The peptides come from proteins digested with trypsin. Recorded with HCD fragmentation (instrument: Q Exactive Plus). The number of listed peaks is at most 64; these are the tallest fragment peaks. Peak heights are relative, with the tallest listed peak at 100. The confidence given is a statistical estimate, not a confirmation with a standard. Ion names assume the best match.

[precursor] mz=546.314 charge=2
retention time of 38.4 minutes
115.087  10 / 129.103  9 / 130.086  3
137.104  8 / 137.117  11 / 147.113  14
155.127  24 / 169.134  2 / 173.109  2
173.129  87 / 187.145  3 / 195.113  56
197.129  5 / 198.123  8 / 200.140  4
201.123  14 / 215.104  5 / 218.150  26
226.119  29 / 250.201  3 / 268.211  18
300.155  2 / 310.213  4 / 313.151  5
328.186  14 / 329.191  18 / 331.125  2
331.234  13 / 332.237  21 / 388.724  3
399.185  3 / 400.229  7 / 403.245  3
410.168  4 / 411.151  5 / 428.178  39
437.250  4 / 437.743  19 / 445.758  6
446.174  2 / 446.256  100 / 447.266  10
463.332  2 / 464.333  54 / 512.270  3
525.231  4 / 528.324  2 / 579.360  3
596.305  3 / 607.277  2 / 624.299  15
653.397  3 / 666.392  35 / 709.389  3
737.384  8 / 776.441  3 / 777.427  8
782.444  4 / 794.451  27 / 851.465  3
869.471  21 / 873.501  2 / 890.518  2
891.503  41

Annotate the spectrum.
137.117  y1-H2O
155.127  y1
169.134  int(PV-CO)
173.129  a2
197.129  int(PV)
198.123  int(PQ-CO)
201.123  b2
226.119  int(PQ)
250.201  y2-H2O
268.211  y2
310.213  int(PVL)
313.151  int(PQS)
331.125  int(QSD)
388.724  y7-H2O²⁺
399.185  int(SDPV)
428.178  int(PQSD)
437.250  y8-H2O²⁺
437.743  y8-NH3²⁺
446.256  y8²⁺
464.333  y4
525.231  int(PQSDP)
579.360  y5
624.299  int(PQSDPV)
666.392  y6
776.441  y7-H2O
777.427  y7-NH3
794.451  y7
873.501  y8-H2O
891.503  y8

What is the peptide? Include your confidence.
SLPQSDPVLK[Label:13C(6)15N(2)]
How sure: 99%
Close rivals: none found

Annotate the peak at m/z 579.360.
The signal at m/z 579.360 is annotated y5: the last 5 residues (DPVLK), charge 1+.

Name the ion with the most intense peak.
Peak m/z 446.256 -> y8²⁺: the last 8 residues (PQSDPVLK), charge 2+.